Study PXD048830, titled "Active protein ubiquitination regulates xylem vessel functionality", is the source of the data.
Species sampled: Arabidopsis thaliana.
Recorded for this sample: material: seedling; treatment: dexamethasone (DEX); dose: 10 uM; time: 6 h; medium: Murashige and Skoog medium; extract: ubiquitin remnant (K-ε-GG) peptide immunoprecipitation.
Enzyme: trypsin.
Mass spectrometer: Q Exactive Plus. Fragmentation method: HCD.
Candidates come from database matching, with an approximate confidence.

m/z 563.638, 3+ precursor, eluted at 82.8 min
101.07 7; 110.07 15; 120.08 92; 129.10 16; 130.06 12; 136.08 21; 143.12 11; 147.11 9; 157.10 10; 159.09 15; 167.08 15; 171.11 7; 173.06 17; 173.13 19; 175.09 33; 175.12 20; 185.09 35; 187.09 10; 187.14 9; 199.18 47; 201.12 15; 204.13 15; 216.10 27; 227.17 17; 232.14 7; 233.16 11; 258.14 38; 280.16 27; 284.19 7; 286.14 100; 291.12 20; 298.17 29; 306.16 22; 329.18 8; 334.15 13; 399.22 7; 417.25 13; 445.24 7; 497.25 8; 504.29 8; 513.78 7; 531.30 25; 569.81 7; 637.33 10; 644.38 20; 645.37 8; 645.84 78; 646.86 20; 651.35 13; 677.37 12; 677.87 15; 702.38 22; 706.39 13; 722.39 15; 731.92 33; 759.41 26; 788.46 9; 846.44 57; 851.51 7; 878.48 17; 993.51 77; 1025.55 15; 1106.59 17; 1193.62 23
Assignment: DGLLPSIFSDINK[GG]R, probability 99%
Molecular formula: C74H121N21O24
Share of listed intensity explained: 66%
Cleavages seen: 12 of 13
Order not shown by the fragments: D1-G2
Assigned peaks:
m/z 286.14: b3
m/z 120.08: imm(F)
m/z 645.84: y10++
m/z 993.51: y7
m/z 846.44: y6
m/z 199.18: internal-LL-CO
m/z 258.14: a3
m/z 185.09: internal-PS
m/z 298.17: internal-LPS
m/z 280.16: internal-LPS-H2O
m/z 759.41: y5
m/z 531.30: y3
m/z 1193.62: y9
m/z 702.38: y11++
m/z 175.12: y1
m/z 644.38: y4
m/z 173.13: internal-SI-CO
m/z 173.06: b2
m/z 1106.59: y8
m/z 227.17: internal-LL
m/z 167.08: internal-PS-H2O
m/z 201.12: internal-SI
m/z 417.25: y2
m/z 143.12: internal-GL-CO
m/z 637.33: y10-NH3++
m/z 157.10: internal-PS-CO
m/z 497.25: y7++
m/z 171.11: internal-GL
m/z 284.19: internal-GLL
m/z 399.22: b4
m/z 445.24: internal-PSIF
Another precursor seems to contribute: FWSQIFGVAFSNKR, 3+, precursor 562.96. Ions: b2 334.15, y4 504.29, y5 651.35, y6 722.39, y8 878.48, y9 1025.55